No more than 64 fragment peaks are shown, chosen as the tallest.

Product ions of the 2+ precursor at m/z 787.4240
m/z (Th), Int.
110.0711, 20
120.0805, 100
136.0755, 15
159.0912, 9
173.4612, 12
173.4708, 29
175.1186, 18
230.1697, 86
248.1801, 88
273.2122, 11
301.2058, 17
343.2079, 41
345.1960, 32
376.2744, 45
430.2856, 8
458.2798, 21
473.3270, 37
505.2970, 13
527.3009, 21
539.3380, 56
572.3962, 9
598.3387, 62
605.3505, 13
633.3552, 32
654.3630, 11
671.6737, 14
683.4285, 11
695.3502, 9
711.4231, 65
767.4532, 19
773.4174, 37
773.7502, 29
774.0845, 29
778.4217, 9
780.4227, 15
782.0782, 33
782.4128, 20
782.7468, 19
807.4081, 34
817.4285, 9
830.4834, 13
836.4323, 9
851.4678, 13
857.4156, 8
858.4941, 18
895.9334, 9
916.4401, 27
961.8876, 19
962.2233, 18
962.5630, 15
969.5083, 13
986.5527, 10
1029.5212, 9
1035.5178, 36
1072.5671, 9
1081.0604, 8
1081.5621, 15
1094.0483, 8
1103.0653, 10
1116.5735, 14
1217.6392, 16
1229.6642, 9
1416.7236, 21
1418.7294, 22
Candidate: (+229.16)-DIFSDIDYK(+229.16)
Estimated confidence: 99%
Modifications: a TMT 6/10/11-plex tag on the N-terminus and a TMT 6/10/11-plex tag on K9; Elemental formula: C67[13C]8H114N12[15N]2O22; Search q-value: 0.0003; Source protein: Putative mitochondrial fusion protein (CTHT_0025000, G0S5P5); Position in protein: 50-58; Measured neutral mass: 1572.833 Da
Matched peaks: 120.08 (F immonium), 136.08 (Y immonium), 230.17 (tag ion), 345.20 (b1), 376.27 (y1), 430.29 (a2), 458.28 (b2), 539.34 (y2), 605.35 (b3), 654.36 (y3), 767.45 (y4), 778.42 (precursor-H2O++), 807.41 (b5), 969.51 (y6), 1035.52 (b7), 1116.57 (y7), 1229.66 (y8)

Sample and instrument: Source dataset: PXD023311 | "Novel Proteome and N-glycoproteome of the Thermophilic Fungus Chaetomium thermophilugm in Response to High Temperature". The analysed material came from Thermochaetoides thermophila. The peptides result from digestion with trypsin. Peptides were fragmented with HCD and the spectra were recorded on Q Exactive Plus.